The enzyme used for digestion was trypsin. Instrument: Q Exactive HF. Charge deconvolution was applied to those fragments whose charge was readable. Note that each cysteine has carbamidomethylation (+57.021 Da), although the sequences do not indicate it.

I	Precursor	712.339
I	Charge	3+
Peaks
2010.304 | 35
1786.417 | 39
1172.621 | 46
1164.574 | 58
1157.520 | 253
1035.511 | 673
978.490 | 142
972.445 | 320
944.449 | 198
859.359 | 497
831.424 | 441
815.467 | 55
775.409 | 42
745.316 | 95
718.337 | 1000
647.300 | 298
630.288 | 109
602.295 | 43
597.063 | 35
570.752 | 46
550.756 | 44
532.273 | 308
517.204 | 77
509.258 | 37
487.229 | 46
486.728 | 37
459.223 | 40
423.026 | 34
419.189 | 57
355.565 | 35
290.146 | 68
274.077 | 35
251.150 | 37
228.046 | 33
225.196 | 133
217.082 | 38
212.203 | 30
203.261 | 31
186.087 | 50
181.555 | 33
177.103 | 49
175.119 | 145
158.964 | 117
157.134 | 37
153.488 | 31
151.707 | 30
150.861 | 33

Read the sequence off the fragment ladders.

The precursor at m/z 712.339 with charge 3+ has a neutral mass of 2133.995 Da.

The y series goes from the C-terminus, and its starting value is water plus a proton (19.018):
y1 175.119: +156.101 = R
y2 290.146: +115.027 = D
y3 419.189: +129.043 = E
y4 532.273: +113.084 = L/I
y5 647.300: +115.027 = D
y6 718.337: +71.037 = A
y7 831.424: +113.087 = L/I
y8 978.490: +147.066 = F
y9 1035.511: +57.021 = G
Gap between the last y ion and the whole peptide (MH+): 1099.49 = an open gap

The b-ion series, read from the N-terminus, with a start of 1.007 (one proton):
b2 217.082: +216.075 = a gap consistent with D + T, or E + S
b4 517.204: +300.122 = a gap consistent with H + Y, or N + W
b5 630.288: +113.084 = L/I
b6 745.316: +115.028 = D
b7 859.359: +114.043 = N
b8 972.445: +113.086 = L/I
b10 1157.520: +185.075 = a gap consistent with A + N, or G + Q

Given the precursor mass, the b ion at 972.445 and the y ion at 1035.511 break bonds that are 128.05 apart: Q

So far the sequence reads [216.075 Da][300.122 Da]LDNLQGFLADLEDR, with masses in place of the unread parts. Each L may be isoleucine.

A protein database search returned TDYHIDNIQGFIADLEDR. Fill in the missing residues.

216.075 Da is TD, whose residues add up to 216.075.
300.122 Da is YH, whose residues add up to 300.122.
Calculated mass 2133.997 Da; observed 2133.995 Da.

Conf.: confident
Annotated peaks:
- y1, 175.119
- internal QG, 186.087
- b2, 217.082
- internal HI, 251.150
- y2, 290.146
- y3, 419.189
- b8²⁺, 486.728
- y9-H2O²⁺, 509.258
- b4, 517.204
- y4, 532.273
- b9²⁺, 550.756
- b10-NH3²⁺, 570.752
- a5, 602.295
- b5, 630.288
- y5, 647.300
- y6, 718.337
- b6, 745.316
- y7, 831.424
- b7, 859.359
- a8, 944.449
- b8, 972.445
- y8, 978.490
- y9, 1035.511
- b10, 1157.520